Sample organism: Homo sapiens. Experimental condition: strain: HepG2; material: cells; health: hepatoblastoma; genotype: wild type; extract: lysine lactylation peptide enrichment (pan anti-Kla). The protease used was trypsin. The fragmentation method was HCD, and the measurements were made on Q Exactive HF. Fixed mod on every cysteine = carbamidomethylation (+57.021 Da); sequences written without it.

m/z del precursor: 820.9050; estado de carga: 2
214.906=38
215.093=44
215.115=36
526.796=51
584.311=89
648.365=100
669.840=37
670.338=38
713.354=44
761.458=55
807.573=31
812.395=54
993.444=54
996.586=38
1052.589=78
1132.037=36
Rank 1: TNSGGGDGPHISSK(lac)VR [very low, 35%]
Observed mass: 1639.795 Da
Annotated peaks:
214.906=38 n/a
215.093=44 n/a
215.115=36 n/a
526.796=51 y9(2+)
584.311=89 y10(2+)
648.365=100 y5
669.840=37 y13(2+)
670.338=38 y13(2+) M+1
713.354=44 y14(2+)
761.458=55 y6
807.573=31 n/a
812.395=54 precursor-17(2+)
993.444=54 b11
996.586=38 n/a
1052.589=78 y9
1132.037=36 n/a